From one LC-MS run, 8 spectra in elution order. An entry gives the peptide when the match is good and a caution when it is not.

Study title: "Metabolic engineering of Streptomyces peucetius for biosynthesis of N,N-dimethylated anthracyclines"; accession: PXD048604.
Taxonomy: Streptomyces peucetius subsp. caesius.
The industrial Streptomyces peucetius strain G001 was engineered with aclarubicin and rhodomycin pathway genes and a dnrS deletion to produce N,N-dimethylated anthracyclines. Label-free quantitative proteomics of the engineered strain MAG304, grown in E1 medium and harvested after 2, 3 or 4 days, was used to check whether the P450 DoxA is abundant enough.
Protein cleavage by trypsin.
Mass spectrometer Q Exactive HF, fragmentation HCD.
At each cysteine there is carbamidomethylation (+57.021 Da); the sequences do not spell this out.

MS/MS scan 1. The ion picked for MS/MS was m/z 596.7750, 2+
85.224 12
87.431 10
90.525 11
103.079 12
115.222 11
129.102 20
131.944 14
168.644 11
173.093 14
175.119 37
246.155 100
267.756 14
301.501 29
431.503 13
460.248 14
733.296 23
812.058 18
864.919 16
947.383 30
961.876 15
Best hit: MNRTDDVDAR
Conf.: 0.75
Alternative assignments: anything else - 0.25
Matched peaks: 175.12 (y1); 246.16 (y2); 460.25 (y4); 733.30 (b6); 947.38 (b8)

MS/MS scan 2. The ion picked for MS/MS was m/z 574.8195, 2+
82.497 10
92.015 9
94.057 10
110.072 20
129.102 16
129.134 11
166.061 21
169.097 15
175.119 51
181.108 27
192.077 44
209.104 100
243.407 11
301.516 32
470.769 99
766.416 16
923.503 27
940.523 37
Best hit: AHPALEQARR
Conf.: 0.60
Alternative assignments: anything else - 0.40
Matched peaks: 110.07 (imm(H)); 169.10 (internal-PA); 175.12 (y1); 181.11 (a2); 209.10 (b2); 470.77 (y8²⁺); 923.50 (y8-NH3); 940.52 (y8)

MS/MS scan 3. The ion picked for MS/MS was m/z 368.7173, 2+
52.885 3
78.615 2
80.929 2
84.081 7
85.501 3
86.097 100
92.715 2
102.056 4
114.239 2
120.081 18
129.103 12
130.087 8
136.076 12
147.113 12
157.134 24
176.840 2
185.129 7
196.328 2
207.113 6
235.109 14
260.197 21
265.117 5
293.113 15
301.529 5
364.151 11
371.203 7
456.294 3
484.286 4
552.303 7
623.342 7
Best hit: LLYTGGL
Conf.: 0.25
Alternative assignments: anything else - 0.75
Matched peaks: 86.10 (imm(L/I)); 136.08 (imm(Y)); 623.34 (y6)

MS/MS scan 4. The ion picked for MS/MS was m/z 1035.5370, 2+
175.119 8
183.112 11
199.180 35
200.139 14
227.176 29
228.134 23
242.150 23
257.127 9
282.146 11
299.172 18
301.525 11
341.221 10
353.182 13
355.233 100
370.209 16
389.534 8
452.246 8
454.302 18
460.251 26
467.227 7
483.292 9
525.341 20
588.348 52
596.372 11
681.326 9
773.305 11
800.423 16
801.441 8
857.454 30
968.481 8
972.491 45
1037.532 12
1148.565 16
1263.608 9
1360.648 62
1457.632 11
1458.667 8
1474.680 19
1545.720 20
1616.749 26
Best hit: INLIAGGERM[Oxidation]VYTRM[Oxidation]TGR
Conf.: 0.75
Alternative assignments: anything else - 0.25
Matched peaks: 175.12 (y1); 200.14 (a2); 228.13 (b2); 341.22 (b3); 454.30 (b4); 525.34 (b5); 1545.72 (y13); 1616.75 (y14)

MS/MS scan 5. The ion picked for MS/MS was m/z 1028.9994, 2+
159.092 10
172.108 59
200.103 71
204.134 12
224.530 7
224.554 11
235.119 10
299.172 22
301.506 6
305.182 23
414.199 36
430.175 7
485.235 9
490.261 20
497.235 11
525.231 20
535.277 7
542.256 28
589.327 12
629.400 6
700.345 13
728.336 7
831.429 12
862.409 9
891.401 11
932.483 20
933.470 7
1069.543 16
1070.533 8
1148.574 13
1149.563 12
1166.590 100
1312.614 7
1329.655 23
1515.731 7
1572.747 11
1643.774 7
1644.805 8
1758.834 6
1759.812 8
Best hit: no confident match

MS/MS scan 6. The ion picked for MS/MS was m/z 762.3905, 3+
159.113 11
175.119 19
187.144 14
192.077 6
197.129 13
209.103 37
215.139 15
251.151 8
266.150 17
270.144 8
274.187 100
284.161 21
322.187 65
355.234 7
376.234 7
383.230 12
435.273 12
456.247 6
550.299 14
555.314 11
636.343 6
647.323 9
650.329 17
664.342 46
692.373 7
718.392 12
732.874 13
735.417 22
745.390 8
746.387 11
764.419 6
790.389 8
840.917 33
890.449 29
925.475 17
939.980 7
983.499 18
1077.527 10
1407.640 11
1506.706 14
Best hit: no confident match

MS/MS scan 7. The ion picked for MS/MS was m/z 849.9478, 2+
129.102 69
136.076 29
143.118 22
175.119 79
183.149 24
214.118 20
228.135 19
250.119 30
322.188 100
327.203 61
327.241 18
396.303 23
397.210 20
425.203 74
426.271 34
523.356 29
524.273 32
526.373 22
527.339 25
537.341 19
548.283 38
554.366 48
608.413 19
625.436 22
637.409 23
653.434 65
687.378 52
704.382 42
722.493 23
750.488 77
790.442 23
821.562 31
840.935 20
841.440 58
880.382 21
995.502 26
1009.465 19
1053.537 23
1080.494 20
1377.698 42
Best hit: unknown

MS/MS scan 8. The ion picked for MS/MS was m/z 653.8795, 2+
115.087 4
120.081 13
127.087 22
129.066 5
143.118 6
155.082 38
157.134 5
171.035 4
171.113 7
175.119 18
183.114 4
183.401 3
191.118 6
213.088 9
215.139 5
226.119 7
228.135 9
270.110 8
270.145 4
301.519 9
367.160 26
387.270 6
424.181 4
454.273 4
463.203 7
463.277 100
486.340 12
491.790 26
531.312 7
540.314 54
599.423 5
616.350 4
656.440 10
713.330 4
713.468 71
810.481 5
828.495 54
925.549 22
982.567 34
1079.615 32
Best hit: not identified